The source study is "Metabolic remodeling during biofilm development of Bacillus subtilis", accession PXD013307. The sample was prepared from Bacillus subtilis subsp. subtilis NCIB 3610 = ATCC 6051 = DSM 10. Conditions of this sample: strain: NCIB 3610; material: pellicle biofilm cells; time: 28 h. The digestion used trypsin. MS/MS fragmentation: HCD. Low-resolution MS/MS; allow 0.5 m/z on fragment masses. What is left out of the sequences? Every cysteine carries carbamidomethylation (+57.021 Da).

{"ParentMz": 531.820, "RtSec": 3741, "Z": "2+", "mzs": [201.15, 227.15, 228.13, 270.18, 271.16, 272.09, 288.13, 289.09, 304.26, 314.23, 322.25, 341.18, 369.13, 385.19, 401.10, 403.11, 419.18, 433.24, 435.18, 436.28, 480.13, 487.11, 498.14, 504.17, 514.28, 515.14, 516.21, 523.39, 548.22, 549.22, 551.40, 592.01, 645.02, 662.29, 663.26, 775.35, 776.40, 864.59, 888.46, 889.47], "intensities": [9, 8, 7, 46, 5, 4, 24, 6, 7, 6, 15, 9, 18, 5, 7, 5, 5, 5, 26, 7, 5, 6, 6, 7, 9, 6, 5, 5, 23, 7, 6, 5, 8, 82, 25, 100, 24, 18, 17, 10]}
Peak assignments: y2 = 322.25, y3 = 435.18, y4 = 548.22, y5 = 662.29, y6 = 775.35, b3 = 288.13, b4 = 401.10, b5 = 515.14, b3-H2O = 270.18, b5-NH3 = 498.14, y7 or b8 = 888.46, y3 13C = 436.28, y4 13C = 549.22, y5 13C = 663.26, y6 13C = 776.40
Hits:
#1 SSILNLLFR, almost certain, 99%
Monoisotopic mass: 1061.6233 Da | Share of listed intensity explained: 69% | Bond coverage: 5 of 8 | Protein's organism: Bacillus subtilis | Neutral mass: 1061.625 Da